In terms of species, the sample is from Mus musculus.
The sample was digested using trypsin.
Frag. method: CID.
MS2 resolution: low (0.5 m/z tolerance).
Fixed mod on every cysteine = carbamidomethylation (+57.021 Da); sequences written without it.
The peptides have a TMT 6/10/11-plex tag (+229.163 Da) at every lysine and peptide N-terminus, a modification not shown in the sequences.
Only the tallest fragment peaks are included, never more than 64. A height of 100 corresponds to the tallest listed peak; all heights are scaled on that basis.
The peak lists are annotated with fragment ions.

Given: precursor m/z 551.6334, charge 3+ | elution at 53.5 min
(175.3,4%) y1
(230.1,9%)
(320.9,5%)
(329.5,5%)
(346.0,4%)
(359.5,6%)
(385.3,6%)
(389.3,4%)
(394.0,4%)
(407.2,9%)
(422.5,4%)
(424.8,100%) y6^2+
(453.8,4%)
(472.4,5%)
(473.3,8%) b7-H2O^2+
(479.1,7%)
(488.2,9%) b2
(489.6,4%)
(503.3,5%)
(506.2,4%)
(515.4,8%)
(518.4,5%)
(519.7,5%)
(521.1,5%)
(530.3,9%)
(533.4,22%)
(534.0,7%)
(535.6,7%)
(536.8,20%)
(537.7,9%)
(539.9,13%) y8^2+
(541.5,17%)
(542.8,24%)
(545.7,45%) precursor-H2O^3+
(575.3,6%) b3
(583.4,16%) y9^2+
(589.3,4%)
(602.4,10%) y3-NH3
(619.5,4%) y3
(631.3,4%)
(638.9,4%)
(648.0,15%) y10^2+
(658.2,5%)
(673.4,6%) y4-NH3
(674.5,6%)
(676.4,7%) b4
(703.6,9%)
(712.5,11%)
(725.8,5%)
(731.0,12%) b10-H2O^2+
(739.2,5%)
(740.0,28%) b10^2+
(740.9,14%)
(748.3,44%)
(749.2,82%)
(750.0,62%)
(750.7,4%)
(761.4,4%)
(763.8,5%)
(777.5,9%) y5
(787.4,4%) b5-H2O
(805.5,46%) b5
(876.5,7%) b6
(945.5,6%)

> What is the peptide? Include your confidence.
EESTEASASKR
P(correct): 99%

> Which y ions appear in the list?
y1, y3, y5, y6, y8, y9 and y10.

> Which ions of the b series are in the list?
b2, b3, b4, b5, b6 and b10.

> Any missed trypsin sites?
missed=1; after K10.